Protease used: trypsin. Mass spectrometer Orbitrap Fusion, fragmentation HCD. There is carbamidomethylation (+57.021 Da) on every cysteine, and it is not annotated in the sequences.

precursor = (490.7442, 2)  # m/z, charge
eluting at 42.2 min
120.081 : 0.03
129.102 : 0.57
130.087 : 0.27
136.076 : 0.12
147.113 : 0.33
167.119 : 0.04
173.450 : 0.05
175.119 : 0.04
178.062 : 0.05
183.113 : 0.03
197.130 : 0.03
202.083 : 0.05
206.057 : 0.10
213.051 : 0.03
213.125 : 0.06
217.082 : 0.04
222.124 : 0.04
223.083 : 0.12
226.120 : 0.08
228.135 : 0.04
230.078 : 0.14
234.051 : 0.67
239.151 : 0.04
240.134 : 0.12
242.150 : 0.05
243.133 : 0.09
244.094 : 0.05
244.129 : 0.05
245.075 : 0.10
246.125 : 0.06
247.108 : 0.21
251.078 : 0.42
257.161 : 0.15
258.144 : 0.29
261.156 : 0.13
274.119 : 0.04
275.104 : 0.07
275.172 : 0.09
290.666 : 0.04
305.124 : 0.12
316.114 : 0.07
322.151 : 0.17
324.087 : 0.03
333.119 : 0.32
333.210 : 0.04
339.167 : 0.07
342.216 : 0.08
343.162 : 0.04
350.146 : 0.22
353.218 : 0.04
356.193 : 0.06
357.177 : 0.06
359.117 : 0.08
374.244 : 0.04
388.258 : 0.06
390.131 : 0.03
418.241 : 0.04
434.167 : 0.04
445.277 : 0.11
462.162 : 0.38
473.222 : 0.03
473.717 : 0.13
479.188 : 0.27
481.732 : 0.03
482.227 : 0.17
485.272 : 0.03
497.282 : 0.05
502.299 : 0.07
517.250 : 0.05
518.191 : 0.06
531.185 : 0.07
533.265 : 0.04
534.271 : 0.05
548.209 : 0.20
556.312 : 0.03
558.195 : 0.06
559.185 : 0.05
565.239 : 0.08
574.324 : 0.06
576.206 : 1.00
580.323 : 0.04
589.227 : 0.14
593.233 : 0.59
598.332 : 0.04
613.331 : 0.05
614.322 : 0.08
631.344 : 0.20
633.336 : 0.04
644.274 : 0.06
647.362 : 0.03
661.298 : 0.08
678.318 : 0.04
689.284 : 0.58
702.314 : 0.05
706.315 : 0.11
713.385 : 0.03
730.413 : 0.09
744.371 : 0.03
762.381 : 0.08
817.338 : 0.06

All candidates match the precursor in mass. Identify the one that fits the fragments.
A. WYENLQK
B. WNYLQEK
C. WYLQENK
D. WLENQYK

A

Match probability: 98%
Ion assignments: 129.102 -> y_1-H2O+; 130.087 -> y_1-NH3+; 136.076 -> immonium Y; 147.113 -> y_1+; 257.161 -> y_2-H2O+; 258.144 -> y_2-NH3+; 275.172 -> y_2+; 322.151 -> a_2+; 339.167 -> int ENL-H2O; 350.146 -> b_2+; 356.193 -> int NLQ; 357.177 -> int ENL; 388.258 -> y_3+; 479.188 -> b_3+; 481.732 -> precursor-H2O++; 482.227 -> precursor-NH3++; 485.272 -> y_4-NH3+; 502.299 -> y_4+; 565.239 -> a_4+; 576.206 -> b_4-NH3+; 593.233 -> b_4+; 613.331 -> y_5-H2O+; 614.322 -> y_5-NH3+; 631.344 -> y_5+; 689.284 -> b_5-NH3+; 706.315 -> b_5+; 817.338 -> b_6-NH3+